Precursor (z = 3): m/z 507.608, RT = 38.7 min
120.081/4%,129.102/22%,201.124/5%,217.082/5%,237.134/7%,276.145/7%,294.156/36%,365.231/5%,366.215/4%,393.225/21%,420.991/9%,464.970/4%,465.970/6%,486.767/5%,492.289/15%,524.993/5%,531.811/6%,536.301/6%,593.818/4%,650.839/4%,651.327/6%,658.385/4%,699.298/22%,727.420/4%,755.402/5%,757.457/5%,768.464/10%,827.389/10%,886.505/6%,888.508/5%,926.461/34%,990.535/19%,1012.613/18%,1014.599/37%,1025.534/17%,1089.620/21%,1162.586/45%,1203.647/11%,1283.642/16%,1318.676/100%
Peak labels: 129.102 = a2, 201.124 = internal-TV, 217.082 = internal-DT, 237.134 = internal-VH, 276.145 = b3-H2O, 294.156 = b3, 365.231 = a4, 393.225 = b4, 486.767 = b10-H2O++, 492.289 = b5, 536.301 = b11-H2O++, 593.818 = b12-NH3++, 650.839 = b13-H2O++, 651.327 = b13-NH3++, 990.535 = b10, 1203.647 = b12, 1318.676 = b13
Call: GVHVVKPGDTVNDIA, probability 0.99
Intensity explained: 48%; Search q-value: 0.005; From protein: Immunoglobulin G-binding protein A (spa, P38507); Protein positions: 413-427; Organism: Staphylococcus aureus

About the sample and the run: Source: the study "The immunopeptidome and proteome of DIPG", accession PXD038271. The analysed material came from Homo sapiens. No enzymatic digestion preceded the measurement of these peptides.